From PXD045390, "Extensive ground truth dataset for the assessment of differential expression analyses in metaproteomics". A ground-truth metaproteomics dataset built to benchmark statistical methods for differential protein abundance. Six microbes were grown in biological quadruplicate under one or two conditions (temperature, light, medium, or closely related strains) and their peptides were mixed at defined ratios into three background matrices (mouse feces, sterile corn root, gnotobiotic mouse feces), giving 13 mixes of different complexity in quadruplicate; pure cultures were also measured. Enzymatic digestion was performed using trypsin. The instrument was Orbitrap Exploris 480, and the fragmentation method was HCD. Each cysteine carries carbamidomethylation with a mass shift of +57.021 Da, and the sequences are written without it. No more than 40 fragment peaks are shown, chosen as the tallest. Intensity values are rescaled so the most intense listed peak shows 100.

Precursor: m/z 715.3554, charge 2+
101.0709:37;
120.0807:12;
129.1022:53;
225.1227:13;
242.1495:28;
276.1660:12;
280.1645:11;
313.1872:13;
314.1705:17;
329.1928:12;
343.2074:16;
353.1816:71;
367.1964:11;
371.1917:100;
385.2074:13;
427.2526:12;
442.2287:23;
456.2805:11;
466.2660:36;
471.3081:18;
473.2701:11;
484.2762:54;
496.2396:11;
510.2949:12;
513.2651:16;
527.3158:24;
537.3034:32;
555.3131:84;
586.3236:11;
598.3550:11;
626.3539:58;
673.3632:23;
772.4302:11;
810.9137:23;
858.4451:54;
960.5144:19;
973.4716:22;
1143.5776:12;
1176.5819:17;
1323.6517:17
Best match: GGATGLDPSFGPPTR
Conf.: fairly high
Monoisotopic mass: 1428.6997 Da
Error: -2.4 ppm
Backbone bonds with an ion: 4 of 14
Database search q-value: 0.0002
Residues whose order the peaks leave open: G1-T4, G5-L6, P8-P13, T14-R15
Identified fragments: immonium F 120.0807; y2 276.1660; y8 858.4451; y9 973.4716; y11 1143.5776
Likely co-fragmented peptide: KVIDAVEENKIPTVFSESTVSDKPAR (4+), giving y3 343.2074; b4 456.2805; b5 527.3158; y6 673.3632; y7 772.4302; y9 960.5144; y11 1176.5819; y12 1323.6517